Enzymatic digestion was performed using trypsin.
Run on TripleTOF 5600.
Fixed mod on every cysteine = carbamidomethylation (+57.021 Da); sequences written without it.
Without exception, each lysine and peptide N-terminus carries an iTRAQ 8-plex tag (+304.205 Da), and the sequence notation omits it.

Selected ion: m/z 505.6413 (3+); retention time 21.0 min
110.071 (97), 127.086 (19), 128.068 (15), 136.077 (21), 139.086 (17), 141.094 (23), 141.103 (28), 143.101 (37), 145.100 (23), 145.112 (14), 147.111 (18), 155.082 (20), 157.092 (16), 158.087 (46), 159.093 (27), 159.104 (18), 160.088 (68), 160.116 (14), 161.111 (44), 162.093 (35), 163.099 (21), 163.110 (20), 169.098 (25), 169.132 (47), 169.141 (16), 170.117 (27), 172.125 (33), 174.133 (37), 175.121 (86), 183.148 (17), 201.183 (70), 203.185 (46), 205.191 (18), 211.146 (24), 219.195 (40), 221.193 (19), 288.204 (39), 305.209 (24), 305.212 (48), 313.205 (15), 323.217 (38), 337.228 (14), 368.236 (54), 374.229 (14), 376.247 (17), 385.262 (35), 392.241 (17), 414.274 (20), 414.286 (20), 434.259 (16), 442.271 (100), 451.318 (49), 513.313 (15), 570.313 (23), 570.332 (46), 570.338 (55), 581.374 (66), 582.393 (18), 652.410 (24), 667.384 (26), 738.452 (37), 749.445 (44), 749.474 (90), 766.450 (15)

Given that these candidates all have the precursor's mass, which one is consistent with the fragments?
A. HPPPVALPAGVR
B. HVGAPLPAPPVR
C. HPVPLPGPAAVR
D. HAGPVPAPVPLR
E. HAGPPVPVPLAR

Option D: HAGPVPAPVPLR. Matches among the b and y ions: 2 for A, 4 for B, 5 for C, 11 for D and 7 for E.

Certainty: very high, 99%
Matched peaks:
110.071	H immonium
175.121	y1
288.204	y2
305.212	whole tag
368.236	y3-NH3
385.262	y3
414.274	a1
442.271	b1
513.313	b2
570.332	b3
581.374	y5
652.410	y6
667.384	b4
749.474	y7
766.450	b5